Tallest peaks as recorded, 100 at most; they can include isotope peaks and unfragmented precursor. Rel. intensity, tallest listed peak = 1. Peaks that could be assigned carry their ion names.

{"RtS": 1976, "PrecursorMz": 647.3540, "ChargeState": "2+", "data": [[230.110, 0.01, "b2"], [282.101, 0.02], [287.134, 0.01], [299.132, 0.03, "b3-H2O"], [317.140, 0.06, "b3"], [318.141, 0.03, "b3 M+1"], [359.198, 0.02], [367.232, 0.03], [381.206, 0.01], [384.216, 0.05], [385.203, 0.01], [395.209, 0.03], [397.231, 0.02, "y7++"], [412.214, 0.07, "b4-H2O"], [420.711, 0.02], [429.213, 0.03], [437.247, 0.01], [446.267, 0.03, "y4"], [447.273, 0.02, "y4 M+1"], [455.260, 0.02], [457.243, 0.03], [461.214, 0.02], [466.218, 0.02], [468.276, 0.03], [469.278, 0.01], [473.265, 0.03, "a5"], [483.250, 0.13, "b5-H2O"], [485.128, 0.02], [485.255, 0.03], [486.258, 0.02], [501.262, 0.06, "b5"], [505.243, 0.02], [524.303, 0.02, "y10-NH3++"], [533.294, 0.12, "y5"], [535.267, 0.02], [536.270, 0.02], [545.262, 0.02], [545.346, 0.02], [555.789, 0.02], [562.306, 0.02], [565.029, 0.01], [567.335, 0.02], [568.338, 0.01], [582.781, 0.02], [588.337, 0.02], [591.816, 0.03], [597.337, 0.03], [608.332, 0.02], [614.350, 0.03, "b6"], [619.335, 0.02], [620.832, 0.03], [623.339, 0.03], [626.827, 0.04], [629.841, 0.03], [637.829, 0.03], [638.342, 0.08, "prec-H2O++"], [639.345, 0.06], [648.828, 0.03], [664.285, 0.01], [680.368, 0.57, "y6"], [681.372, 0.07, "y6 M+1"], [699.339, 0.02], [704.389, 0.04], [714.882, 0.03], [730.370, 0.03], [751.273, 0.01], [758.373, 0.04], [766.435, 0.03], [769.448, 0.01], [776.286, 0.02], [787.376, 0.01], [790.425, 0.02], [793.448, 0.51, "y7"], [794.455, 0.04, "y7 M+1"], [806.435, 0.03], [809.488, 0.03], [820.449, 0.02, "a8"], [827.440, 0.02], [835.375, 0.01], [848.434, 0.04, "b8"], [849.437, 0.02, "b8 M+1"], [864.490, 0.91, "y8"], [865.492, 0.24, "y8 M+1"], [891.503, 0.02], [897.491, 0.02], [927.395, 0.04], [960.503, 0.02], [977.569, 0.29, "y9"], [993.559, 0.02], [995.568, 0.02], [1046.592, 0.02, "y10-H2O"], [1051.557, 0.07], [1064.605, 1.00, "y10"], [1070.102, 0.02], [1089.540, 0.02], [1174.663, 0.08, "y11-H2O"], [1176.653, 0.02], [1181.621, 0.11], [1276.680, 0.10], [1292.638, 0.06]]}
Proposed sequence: TQSIAIFSGLTR
Match probability: 99%
PTMs: none
Formula: C57H96N16O18
Monoisotopic mass: 1292.7089 Da
Backbone bonds with an ion: 7 of 11
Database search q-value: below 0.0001
Source protein: FAS1 domain-containing protein (PDIGIT_LOCUS2102, A0A9W4XEM7)
Residues the ladder does not order: T1-Q2, G9-R12

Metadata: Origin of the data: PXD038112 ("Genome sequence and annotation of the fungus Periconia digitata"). The material is from Periconia digitata. Conditions of this sample: strain: Y3 (CNCM I-4278); material: mycelium. Digest: trypsin. MS instrument: timsTOF Pro.